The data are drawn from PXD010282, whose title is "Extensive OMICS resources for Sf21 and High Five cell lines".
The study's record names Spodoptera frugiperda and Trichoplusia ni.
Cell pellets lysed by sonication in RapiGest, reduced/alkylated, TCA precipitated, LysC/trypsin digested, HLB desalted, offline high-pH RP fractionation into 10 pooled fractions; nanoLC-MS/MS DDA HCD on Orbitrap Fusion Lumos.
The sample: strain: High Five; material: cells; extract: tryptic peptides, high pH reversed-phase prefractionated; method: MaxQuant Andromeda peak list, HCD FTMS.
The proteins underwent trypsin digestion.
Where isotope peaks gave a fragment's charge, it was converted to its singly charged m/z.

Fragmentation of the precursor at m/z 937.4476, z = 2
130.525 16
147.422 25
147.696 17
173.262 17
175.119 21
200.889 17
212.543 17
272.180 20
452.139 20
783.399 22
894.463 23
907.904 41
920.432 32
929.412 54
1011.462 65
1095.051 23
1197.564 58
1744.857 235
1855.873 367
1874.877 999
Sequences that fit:
  EYRDLSVGGAVTQC[Carbamidomethyl]YR: 90%
Intensity explained: 20%
Cleavages seen: 5 of 15
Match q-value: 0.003
Stretches of unproven order: Y2-L5, S6-V7, G9-Y15
Assignments: 175.12 is y1, 1011.46 is y9, 1197.56 is y11, 1744.86 is y15, 920.43 is b8